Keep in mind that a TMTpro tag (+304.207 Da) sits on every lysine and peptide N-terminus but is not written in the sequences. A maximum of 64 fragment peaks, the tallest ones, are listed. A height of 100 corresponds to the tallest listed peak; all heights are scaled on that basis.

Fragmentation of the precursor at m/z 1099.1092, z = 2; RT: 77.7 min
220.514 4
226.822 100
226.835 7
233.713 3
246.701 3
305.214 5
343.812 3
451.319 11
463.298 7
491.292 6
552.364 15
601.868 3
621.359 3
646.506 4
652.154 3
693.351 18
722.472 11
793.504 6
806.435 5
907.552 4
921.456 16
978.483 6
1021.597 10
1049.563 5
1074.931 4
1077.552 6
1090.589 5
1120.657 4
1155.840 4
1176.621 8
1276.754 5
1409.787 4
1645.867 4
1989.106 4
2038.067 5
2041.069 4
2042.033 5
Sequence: WSDIDGVVNNAGITK
How sure: secure, 99%
Next best: nothing close
Molecular formula: C85[13C]14H159N21[15N]4O30
Monoisotopic mass: 2196.2036 Da
Precursor error: +0.1 ppm
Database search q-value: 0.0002
Observed mass: 2196.204 Da
Order not fixed by the main ion series: S2-D3, G12-I13
Ion assignments: 451.319 y1; 552.364 y2; 722.472 y4; 793.504 y5; 907.552 y6; 1021.597 y7; 1120.657 y8; 1276.754 y10; 491.292 b1; 693.351 b3; 806.435 b4; 921.456 b5; 978.483 b6; 1077.552 b7; 1176.621 b8; 463.298 a1; 1049.563 a7; 1090.589 p-NH3²⁺; 305.214 whole tag

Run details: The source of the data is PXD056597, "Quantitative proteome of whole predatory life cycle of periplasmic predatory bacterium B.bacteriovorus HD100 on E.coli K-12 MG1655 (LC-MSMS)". Source species: Bdellovibrio bacteriovorus HD100. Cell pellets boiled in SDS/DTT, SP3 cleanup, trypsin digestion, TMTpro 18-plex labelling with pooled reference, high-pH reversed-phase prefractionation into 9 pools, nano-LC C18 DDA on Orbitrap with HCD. Sample conditions: strain: HD100 and K-12 MG1655; material: cell pellet; genotype: wild type; medium: Ca/HEPES buffer. The peptides come from proteins digested with trypsin. These spectra were measured on Orbitrap Fusion Lumos.